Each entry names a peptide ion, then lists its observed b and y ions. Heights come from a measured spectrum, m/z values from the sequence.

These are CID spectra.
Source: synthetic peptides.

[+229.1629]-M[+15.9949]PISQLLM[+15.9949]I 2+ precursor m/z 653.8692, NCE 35
279.137  400 y2
377.206  160 b1
392.221  160 y3
505.305  120 y4
587.342  559 b3
633.364  40 y5
674.374  80 b4
720.396  320 y6
802.433  240 b5
915.517  360 b6
930.533  80 y8
1028.601  999 b7

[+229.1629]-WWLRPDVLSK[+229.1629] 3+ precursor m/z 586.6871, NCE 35
376.276  70 y1
416.250  40 b1
436.261  210 b4++
444.274  10 y6++
463.308  150 y2
522.324  10 y7++
542.300  999 b6++
576.392  140 y3
578.866  20 y8++
591.835  10 b7++
602.329  50 b2
648.377  40 b8++
671.906  80 y9++
675.460  490 y4
691.893  20 b9++
715.413  40 b3
790.487  10 y5
887.540  110 y6

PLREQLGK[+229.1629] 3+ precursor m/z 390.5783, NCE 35
184.126  10 b3++
211.144  30 b2
217.152  40 y2++
248.648  50 b4++
273.694  70 y3++
312.677  200 b5++
337.724  20 y4++
367.245  60 b3
369.219  260 b6++
376.276  240 y1
397.730  20 b7++
433.297  999 y2
480.295  490 y6++
496.288  40 b4
536.837  639 y7++
546.381  130 y3
624.346  180 b5
737.430  20 b6

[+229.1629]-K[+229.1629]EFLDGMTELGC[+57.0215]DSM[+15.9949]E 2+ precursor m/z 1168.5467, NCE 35
382.128  10 y3
497.155  10 y4
587.428  60 b1
657.185  20 y5
690.883  40 b8++
714.207  80 y6
716.471  70 b2
755.405  160 b9++
811.947  100 b10++
827.291  80 y7
840.458  50 b11++
863.539  60 b3
920.473  100 b12++
956.334  20 y8
976.623  110 b4
977.986  500 b13++
1021.502  150 b14++
1057.381  40 y9
1091.650  999 b5
1095.020  90 b15++
1148.672  30 b6
1245.443  160 y11
1279.712  120 b7
1360.470  10 y12
1380.760  60 b8
1509.802  180 b9
1622.886  180 b10
1679.908  40 b11
1954.965  10 b13

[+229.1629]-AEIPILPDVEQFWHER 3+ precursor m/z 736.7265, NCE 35
304.162  50 y2
430.250  80 b2
441.220  150 y3
451.717  10 y6++
516.238  20 y7++
543.334  300 b3
565.773  140 y8++
623.286  20 y9++
627.300  140 y4
640.387  40 b4
671.812  999 y10++
728.354  90 y11++
753.471  460 b5
774.368  110 y5
833.423  20 y13++
866.555  709 b6
889.965  10 y14++
902.427  120 y6
953.009  60 b14++
954.486  10 y15++
1017.530  70 b15++
1031.469  120 y7
1078.635  50 b8
1130.538  20 y8
1177.703  20 b9
1245.565  30 y9
1306.746  10 b10
1342.617  210 y10
1455.702  10 y11

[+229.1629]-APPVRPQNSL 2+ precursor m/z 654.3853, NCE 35
301.207  450 b1
375.745  20 b5++
398.260  20 b2
455.759  20 y8++
488.301  20 b7++
495.313  20 b3
504.285  140 y9++
545.322  50 b8++
558.288  90 y5
588.838  80 b9++
594.381  50 b4
714.389  20 y6
750.482  60 b5
813.458  10 y7
910.510  90 y8
1007.563  999 y9

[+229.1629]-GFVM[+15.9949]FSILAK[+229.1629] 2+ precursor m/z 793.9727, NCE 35
287.192  197 b1
376.276  872 y1
434.260  802 b2
447.313  859 y2
533.328  872 b3
560.397  999 y3
650.880  14 y9++
673.481  380 y4
680.364  394 b4
760.513  732 y5
827.432  225 b5
907.581  676 y6
914.464  267 b6
1027.548  422 b7
1054.617  380 y7
1140.632  563 b8
1153.685  239 y8
1211.670  450 b9
1300.754  70 y9